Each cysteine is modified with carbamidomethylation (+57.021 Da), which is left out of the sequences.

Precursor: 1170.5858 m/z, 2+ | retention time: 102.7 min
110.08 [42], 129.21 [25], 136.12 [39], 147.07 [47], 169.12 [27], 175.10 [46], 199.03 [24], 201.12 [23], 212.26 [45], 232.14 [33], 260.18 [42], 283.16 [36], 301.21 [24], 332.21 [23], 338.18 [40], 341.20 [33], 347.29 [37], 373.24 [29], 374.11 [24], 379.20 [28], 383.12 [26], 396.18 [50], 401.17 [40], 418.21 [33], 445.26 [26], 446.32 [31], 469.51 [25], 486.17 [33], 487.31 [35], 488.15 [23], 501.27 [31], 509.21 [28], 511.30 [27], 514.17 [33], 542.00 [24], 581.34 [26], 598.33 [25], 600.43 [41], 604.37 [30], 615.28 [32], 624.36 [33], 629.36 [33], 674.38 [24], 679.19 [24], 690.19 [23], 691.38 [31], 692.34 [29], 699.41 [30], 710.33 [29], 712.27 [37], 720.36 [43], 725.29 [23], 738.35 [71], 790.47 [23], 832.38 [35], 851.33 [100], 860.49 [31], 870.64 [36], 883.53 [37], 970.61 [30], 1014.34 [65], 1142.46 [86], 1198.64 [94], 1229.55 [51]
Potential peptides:
#1 GN(-nh3)DMISHLYQPMSPSVLNLIK [favoured]
Measured neutral mass: 2339.157 Da
Fragment assignments:
| m/z | ion |
|---|---|
| 147.07 | y1 |
| 260.18 | y2 |
| 373.24 | y3 |
| 487.31 | y4 |
| 600.43 | y5 |
| 699.41 | y6 |
| 883.53 | y8 |
| 1198.64 | y11 |
| 870.64 | y15^2+ |
| 401.17 | b4 |
| 514.17 | b5 |
| 738.35 | b7 |
| 851.33 | b8 |
| 1014.34 | b9 |
| 1142.46 | b10 |
| 383.12 | b4-H2O |
| 486.17 | a5 |
| 710.33 | a7 |
| 970.61 | y9 or y17^2+ |
| 110.08 | Imm-H |
| 136.12 | Imm-Y |

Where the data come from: The origin of the sample is Salmonella phage SPN3US. The sample: material: cells; medium: M9CA medium with glucose. Digested with trypsin. MS used: Orbitrap Fusion Lumos. Fragment m/z values are accurate only to about 0.5.